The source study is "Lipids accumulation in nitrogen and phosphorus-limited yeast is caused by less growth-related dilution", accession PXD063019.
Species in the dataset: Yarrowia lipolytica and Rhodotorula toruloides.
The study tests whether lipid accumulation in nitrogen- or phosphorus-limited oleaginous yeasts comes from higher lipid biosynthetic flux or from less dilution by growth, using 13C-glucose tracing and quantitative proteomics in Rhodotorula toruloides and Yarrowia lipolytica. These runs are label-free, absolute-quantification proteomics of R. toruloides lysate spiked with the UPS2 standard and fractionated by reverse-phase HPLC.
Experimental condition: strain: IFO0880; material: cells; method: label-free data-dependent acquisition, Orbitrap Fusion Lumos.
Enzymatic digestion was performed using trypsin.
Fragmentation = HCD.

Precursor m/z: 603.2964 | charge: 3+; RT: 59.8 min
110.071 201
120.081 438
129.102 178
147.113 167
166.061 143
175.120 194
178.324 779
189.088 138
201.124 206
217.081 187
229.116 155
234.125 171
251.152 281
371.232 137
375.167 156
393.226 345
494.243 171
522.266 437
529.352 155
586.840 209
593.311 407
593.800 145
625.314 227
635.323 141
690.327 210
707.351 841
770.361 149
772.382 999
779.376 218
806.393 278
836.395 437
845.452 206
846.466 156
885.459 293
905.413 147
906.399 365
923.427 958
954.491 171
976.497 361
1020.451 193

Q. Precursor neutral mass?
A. It is 1806.867 Da, since (m/z − 1.00728) × 3 gives that value.

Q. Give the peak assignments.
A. 110.071 = Imm-H, 120.081 = Imm-F, 175.120 = y1, 189.088 = int SE-CO, 201.124 = int LS, 217.081 = int SE, 251.152 = b2, 375.167 = int PGYG, 393.226 = y3, 522.266 = y4, 593.311 = y5, 625.314 = b6, 635.323 = int PGYGFL, 690.327 = y6-NH3, 707.351 = y6, 772.382 = b7, 779.376 = y14++, 836.395 = y7, 885.459 = b8, 905.413 = y8-H2O, 906.399 = y8-NH3, 923.427 = y8, 954.491 = b9-H2O

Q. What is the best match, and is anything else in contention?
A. IHPGYGFLSENAEFAR, probability 99%

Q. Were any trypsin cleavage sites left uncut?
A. Missed sites: 0.